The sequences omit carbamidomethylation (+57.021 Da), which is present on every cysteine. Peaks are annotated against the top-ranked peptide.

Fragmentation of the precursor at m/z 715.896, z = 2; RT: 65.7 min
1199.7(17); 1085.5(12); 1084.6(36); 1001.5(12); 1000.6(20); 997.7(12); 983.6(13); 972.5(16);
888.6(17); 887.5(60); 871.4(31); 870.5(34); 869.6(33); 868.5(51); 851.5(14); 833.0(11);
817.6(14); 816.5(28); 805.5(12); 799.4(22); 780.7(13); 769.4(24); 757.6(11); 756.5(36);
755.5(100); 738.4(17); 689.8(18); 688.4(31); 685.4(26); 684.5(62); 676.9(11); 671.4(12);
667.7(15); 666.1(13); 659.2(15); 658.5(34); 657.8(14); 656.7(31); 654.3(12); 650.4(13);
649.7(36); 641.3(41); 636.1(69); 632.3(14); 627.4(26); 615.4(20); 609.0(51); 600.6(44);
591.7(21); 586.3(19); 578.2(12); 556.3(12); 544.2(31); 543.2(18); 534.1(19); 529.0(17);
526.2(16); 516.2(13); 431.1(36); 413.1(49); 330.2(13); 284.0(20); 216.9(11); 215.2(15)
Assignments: 688.4 (y6); 816.5 (y7 +K); 887.5 (y8 +A); 1000.6 (y9 +I); 609.0 (y11++ +SE); 658.5 (y12++ +V); 215.2 (b2 +DV); 431.1 (b4 +SE); 544.2 (b5 +I); 615.4 (b6 +A); 972.5 (b9 +KKT); 1199.7 (b11 +NL); 671.4 (y6-NH3); 799.4 (y7-NH3); 983.6 (y9-NH3); 284.0 (b3-H2O); 413.1 (b4-H2O); 526.2 (b5-H2O); 516.2 (a5); 817.6 (y7 13C); 888.6 (y8 13C); 1001.5 (y9 13C)
Best hit: DVSEIAKKTNLVN [99%]
Chemical formula: C61H107N17O22
Share of listed intensity explained: 34%
Precursor neutral mass: 1429.777 Da
Order not fixed by the main ion series: S3-E4, K8-T9, N10-L11, V12-N13

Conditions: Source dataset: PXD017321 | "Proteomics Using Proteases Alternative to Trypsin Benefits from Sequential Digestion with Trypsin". Source species: Schizosaccharomyces pombe OY26. Sample conditions: strain: oy26; material: whole cell lysate; extract: in-gel digest with AspN. The proteins underwent Asp-N digestion. Instrument used: LTQ Orbitrap Elite. Fragmentation used: CID. Expect fragment mass errors of up to 0.5 m/z.